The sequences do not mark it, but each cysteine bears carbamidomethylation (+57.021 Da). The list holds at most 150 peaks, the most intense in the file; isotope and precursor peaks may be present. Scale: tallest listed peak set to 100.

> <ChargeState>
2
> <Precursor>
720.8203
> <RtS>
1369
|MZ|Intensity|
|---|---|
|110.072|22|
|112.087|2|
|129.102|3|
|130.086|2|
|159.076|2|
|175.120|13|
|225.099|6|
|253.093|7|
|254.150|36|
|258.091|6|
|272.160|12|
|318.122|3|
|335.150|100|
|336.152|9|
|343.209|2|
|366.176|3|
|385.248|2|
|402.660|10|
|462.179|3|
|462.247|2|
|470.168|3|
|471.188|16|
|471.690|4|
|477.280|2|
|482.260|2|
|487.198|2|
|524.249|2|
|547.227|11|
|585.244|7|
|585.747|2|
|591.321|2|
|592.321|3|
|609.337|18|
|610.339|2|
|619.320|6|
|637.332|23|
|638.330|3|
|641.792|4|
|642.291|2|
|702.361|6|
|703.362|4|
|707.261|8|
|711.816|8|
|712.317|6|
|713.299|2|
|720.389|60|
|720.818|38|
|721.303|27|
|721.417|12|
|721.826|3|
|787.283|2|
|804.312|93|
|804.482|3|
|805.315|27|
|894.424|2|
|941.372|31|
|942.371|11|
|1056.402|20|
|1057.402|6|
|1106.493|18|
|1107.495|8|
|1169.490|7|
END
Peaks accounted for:
175.120 y1
335.150 y2
547.227 y4
707.261 y5
804.312 y6
402.660 y6 2+
941.372 y7
471.188 y7 2+
1056.402 y8
1169.490 y9
585.244 y9 2+
641.792 y10 2+
159.076 b2
272.160 b3
385.248 b4
637.332 b6
894.424 b8
1106.493 b10
318.122 y2-NH3
787.283 y6-NH3
462.179 y7-H2O 2+
254.150 b3-H2O
482.260 b5-H2O
619.320 b6-H2O
609.337 a6
711.816 precursor-H2O 2+
720.818 precursor 2+
225.099 DH-CO internal
253.093 DH internal
258.091 PC internal
366.176 IDH internal
470.168 PCPD internal
110.072 imm. H
112.087 imm. R-NH3
336.152 y2 M+1
471.690 y7 2+ M+1
585.747 y9 2+ M+1
610.339 a6 M+1
638.330 b6 M+1
642.291 y10 2+ M+1
712.317 precursor-H2O 2+ M+1
805.315 y6 M+1
942.371 y7 M+1
1057.402 y8 M+1
1107.495 b10 M+1
Leading candidate: GTLIDHPCPDCR
P(correct): 0.99
PTMs: only the fixed ones
Share of listed intensity explained: 82%
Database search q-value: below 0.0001
Protein match: Chaperone protein DnaJ (dnaJ, Q0RBC2)
Position in protein: 225-236
Organism: Frankia alni
Precursor neutral mass: 1439.626 Da
Residues the ladder does not order: G1-T2, P9-D10

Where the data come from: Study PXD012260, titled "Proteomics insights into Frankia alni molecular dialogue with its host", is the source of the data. The material is from Frankia alni ACN14a. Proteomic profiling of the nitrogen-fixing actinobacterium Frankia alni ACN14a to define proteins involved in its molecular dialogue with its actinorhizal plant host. The protease used was trypsin. Recorded on Q Exactive.